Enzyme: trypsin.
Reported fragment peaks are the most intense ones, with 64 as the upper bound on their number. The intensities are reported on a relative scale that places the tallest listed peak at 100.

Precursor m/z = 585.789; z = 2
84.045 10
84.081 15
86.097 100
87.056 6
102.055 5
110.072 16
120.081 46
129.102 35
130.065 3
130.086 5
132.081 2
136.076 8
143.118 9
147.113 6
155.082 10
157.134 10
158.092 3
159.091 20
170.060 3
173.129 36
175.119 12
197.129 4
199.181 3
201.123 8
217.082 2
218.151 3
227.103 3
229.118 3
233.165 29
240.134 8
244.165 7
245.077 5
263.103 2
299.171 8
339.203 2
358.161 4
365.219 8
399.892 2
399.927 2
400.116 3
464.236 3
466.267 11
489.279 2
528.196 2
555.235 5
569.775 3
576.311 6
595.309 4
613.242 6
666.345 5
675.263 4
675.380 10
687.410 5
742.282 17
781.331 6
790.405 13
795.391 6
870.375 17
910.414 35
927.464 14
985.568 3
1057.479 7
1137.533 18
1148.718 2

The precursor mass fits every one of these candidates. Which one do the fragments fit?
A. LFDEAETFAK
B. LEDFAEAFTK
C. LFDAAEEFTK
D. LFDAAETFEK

LFDEAETFAK, choice A. Looking at matched b and y ions, we get 9 for A, 6 for B, 4 for C and 4 for D.

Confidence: very strong, 99%
Fragment annotation:
y(1)+	147.113
y(2)+	218.151
y(3)+	365.219
y(4)+	466.267
y(5)+	595.309
y(6)+	666.345
y(7)+	795.391
y(8)+	910.414
y(9)+	1057.479
y(1)-H2O+	129.102
y(1)-NH3+	130.086
y(2)-NH3+	201.123
a(2)+	233.165
internal-DE-CO	217.082
internal-DE	245.077
internal-FD	263.103
imm E-H2O	84.045
imm K-NH3	84.081
imm L/I	86.097
imm E	102.055
imm F	120.081
Likely also present: SLWDDPGIKEC(+57.02)YDR/3 at m/z 585.27, with y(1)+ 175.119, y(4)+ 613.242, y(5)+ 742.282, y(6)+ 870.375, y(9)+ 1137.533